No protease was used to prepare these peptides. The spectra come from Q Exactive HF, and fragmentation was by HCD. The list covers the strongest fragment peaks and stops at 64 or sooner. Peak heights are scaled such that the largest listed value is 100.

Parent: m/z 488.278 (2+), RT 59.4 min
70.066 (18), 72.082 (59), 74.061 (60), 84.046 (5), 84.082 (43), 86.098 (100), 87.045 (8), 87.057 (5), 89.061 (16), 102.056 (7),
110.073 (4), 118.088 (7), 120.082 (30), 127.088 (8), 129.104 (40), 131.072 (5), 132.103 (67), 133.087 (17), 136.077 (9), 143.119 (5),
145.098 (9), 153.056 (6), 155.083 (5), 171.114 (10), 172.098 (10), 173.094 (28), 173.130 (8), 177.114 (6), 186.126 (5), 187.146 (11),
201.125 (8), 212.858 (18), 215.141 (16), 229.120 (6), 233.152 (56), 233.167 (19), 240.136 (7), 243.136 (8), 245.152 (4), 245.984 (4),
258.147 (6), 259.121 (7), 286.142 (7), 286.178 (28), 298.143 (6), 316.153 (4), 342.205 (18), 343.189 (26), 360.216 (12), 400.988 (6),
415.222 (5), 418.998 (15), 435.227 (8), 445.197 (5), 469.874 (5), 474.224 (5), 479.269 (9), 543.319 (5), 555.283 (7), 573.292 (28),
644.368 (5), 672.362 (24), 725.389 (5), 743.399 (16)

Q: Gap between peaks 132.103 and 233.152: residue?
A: It works out to 101.049, which fits threonine (T) (residue mass 101.048).

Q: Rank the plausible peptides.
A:
* KEDTVVATL	0.99

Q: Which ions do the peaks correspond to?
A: 72.082: immonium V, 74.061: immonium T, 84.046: immonium E-H2O, 84.082: immonium K-NH3, 86.098: immonium L/I, 102.056: immonium E, 132.103: y1, 143.119: internal VA-CO, 145.098: internal AT-CO, 155.083: internal AT-H2O, 171.114: internal VA, 173.094: internal AT, 173.130: internal TV-CO, 201.125: internal TV, 215.141: y2-H2O, 233.152: y2, 240.136: b2-H2O, 258.147: b2, 286.178: y3-H2O, 298.143: internal DTV-H2O, 316.153: internal DTV, 415.222: internal DTVV, 445.197: internal EDTV, 474.224: b4, 479.269: p-H2O++, 555.283: b5-H2O, 573.292: b5, 644.368: a6, 672.362: b6, 725.389: b7-H2O, 743.399: b7

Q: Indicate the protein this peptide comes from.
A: Proto-oncogene tyrosine-protein kinase receptor Ret (RET, P07949), residues 288 to 296.

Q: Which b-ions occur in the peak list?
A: b2, b4, b5, b6 and b7.

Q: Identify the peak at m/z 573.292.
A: Ion: b5. m/z: 573.292. Corresponds to the first 5 residues (KEDTV), charge 1+.

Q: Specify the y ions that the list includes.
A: y1 and y2.